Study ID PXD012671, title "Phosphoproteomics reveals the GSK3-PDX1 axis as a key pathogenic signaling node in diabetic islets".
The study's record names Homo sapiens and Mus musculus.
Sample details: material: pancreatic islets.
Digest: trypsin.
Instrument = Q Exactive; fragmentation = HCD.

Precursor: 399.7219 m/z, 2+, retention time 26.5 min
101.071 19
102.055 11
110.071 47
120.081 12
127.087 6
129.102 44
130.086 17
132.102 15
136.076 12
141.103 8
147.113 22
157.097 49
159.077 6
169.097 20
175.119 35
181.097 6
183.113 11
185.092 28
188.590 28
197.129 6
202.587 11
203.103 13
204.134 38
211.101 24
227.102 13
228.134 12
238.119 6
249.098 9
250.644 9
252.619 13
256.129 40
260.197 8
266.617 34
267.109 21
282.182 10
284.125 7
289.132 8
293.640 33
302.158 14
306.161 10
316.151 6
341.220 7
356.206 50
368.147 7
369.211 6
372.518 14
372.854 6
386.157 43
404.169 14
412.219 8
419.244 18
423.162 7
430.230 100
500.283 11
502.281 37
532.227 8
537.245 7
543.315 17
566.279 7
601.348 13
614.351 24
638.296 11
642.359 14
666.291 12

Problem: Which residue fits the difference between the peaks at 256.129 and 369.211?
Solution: The spacing of 113.082 matches leucine or isoleucine (L/I), whose residue mass is 113.084.

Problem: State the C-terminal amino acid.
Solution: K, lysine.

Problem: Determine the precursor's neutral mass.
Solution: M = (m/z − 1.00728) × 2 = 797.429 Da.

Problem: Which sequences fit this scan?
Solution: SPAIPEGK [99%]

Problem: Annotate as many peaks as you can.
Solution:
immonium E 102.055
y1-H2O 129.102
y1-NH3 130.086
y1 147.113
a2 157.097
b2 185.092
y2 204.134
a3 228.134
b3-H2O 238.119
b3 256.129
int. PAI 282.182
int. PEG 284.125
y3-NH3 316.151
a4 341.220
y7++ 356.206
b4 369.211
y4-H2O 412.219
y4 430.230
y5 543.315
y6 614.351
Further peaks fit a co-eluting peptide: HEHQVM[+15.9949]LMR/3 at m/z 399.53, with y1 175.119, b2 267.109, y2 306.161, b3 404.169, y3 419.244, b4 532.227, y4 566.279